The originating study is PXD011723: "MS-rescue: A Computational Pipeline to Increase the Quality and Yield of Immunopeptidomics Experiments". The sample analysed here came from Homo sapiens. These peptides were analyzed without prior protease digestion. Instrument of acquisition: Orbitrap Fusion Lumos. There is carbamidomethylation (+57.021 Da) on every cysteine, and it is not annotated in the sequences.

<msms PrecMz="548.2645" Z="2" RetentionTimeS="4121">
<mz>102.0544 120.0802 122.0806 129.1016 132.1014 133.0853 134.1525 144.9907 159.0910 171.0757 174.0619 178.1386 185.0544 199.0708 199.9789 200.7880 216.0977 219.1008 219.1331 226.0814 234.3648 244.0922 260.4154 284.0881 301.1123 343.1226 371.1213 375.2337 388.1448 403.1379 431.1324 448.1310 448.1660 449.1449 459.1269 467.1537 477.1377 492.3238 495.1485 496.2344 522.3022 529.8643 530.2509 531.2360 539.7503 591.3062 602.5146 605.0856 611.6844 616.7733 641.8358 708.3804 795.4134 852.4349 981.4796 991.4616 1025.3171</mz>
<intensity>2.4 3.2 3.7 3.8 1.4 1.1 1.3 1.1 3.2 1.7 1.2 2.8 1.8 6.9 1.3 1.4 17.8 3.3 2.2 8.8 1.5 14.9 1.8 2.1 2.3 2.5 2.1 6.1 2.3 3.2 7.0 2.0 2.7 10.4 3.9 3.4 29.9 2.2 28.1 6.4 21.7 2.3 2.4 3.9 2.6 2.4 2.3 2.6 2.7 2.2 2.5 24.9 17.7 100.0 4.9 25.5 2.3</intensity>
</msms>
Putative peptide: NEGSWFRSL (prob. 99%)
Bonds covered: 8 of 8
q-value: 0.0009
Source protein: Protein NipSnap homolog 1 (NIPSNAP1, Q9BPW8)
Location: 39-47
Species: Homo sapiens
Measured neutral mass: 1094.514 Da
Order taken from the database: none
Assignments: 102.0544 (Imm-E), 120.0802 (Imm-F), 132.1014 (y_1), 159.0910 (Imm-W), 216.0977 (a_2), 219.1331 (y_2), 226.0814 (b_2-H2O), 244.0922 (b_2), 284.0881 (b_3-NH3), 301.1123 (b_3), 371.1213 (b_4-NH3), 375.2337 (y_3), 388.1448 (b_4), 522.3022 (y_4), 539.7503 (precursor-NH3++), 708.3804 (y_5), 795.4134 (y_6), 852.4349 (y_7), 981.4796 (y_8)